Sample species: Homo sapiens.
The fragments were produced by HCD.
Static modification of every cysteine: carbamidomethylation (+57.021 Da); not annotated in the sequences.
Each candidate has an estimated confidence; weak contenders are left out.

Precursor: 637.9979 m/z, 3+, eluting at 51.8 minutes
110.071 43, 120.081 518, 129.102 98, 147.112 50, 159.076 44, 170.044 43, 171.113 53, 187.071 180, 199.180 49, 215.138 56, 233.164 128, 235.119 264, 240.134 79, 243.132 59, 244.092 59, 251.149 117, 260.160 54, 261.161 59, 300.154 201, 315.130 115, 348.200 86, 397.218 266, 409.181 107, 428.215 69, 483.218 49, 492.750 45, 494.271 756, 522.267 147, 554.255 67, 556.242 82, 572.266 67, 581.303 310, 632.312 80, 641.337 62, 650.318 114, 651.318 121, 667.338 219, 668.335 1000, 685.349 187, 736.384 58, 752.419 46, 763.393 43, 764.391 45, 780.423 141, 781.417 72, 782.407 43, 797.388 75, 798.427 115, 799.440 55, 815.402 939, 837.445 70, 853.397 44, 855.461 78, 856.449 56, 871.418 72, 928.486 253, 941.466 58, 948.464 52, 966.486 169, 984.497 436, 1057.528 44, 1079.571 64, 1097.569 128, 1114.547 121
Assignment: EKNEALLGELFSSPHLQ
Estimated probability: 99%
Mods: none; Error: -1.0 ppm; From protein: HAUS augmin-like complex subunit 7 (HAUS7, Q99871); Organism: Homo sapiens; Measured neutral mass: 1910.972 Da
Explained peaks:
110.071 43 immonium H, 120.081 518 immonium F, 129.102 98 none, 147.112 50 none, 159.076 44 internal GE-28, 170.044 43 none, 171.113 53 internal LG, 187.071 180 internal GE, 199.180 49 none, 215.138 56 none, 233.164 128 internal LF-28, 235.119 264 internal PH, 240.134 79 b2-18, 243.132 59 y2-17, 244.092 59 internal NE, 251.149 117 internal HL, 260.160 54 y2, 261.161 59 internal LF, 300.154 201 internal LGE, 315.130 115 internal NEA, 348.200 86 internal PHL, 397.218 266 y3, 409.181 107 internal SSPH, 428.215 69 internal NEAL, 483.218 49 b4-18, 492.750 45 b9(2+), 494.271 756 y4, 522.267 147 none, 554.255 67 b5-18, 556.242 82 none, 572.266 67 b5, 581.303 310 y5, 632.312 80 none, 641.337 62 none, 650.318 114 y6-18, 651.318 121 none, 667.338 219 b6-18, 668.335 1000 y6, 685.349 187 b6, 736.384 58 none, 752.419 46 none, 763.393 43 none, 764.391 45 none, 780.423 141 b7-18, 781.417 72 none, 782.407 43 none, 797.388 75 y7-18, 798.427 115 b7, 799.440 55 none, 815.402 939 y7, 837.445 70 b8-18, 853.397 44 none, 855.461 78 b8, 856.449 56 none, 871.418 72 none, 928.486 253 y8, 941.466 58 none, 948.464 52 none, 966.486 169 b9-18, 984.497 436 b9, 1057.528 44 y9, 1079.571 64 b10-18, 1097.569 128 none, 1114.547 121 y10